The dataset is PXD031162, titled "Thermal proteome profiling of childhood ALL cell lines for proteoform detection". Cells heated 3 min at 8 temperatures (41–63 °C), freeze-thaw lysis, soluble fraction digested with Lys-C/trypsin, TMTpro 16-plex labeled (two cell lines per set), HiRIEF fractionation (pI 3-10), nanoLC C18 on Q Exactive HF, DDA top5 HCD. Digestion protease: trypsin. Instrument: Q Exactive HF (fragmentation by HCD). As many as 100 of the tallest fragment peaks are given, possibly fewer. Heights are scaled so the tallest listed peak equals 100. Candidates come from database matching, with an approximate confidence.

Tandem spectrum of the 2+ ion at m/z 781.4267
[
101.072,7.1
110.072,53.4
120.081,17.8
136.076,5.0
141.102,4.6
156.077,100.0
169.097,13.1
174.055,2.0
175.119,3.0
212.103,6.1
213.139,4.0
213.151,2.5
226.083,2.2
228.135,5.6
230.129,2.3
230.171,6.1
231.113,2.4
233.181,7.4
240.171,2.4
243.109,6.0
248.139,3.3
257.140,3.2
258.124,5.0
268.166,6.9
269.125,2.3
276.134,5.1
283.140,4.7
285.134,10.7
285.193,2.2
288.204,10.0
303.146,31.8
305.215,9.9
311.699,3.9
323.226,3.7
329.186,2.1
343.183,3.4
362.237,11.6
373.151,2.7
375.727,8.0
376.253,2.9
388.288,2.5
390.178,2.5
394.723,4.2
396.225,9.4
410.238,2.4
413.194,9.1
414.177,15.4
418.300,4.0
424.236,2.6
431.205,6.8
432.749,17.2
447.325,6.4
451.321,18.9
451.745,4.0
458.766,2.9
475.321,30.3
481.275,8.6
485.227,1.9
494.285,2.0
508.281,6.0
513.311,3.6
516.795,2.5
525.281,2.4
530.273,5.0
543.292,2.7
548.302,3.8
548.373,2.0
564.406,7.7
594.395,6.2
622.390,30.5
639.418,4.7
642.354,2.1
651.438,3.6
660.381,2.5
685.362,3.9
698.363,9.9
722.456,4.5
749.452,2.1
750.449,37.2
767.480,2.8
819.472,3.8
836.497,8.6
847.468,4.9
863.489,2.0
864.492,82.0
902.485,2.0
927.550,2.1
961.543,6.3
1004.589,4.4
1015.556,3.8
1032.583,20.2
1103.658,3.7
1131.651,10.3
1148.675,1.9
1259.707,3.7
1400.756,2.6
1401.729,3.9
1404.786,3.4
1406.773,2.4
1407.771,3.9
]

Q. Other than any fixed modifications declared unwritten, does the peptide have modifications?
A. Yes, it bears a TMTpro tag on the N-terminus.

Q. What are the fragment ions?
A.
ion	m/z
immonium Q	101.072
immonium H	110.072
immonium F	120.081
internal PA-CO	141.102
y1	156.077
internal PA	169.097
internal NP	212.103
internal VQ	228.135
internal QN	243.109
internal FQ-CO	248.139
internal PAV	268.166
internal FQ	276.134
internal NPA	283.140
y2-H2O	285.134
y2	303.146
intact tag	305.215
b1	362.237
internal FQN	390.178
internal PAVQ	396.225
y3-H2O	413.194
y3-NH3	414.177
y3	431.205
a2	447.325
b2	475.321
y4	530.273
internal PAVQF	543.292
a3	594.395
b3	622.390
y6	698.363
a4	722.456
b4	750.449
a5	836.497
b5-NH3	847.468
b5	864.492
b6	961.543
a7	1004.589
b7-NH3	1015.556
b7	1032.583
a8	1103.658
b8	1131.651
b9	1259.707
b10	1406.773
b10 13C	1407.771

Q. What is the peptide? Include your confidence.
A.
1) [TMTpro]-GLFQNPAVQFH (prob. 99%)

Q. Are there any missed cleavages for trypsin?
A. Missed cleavages: none.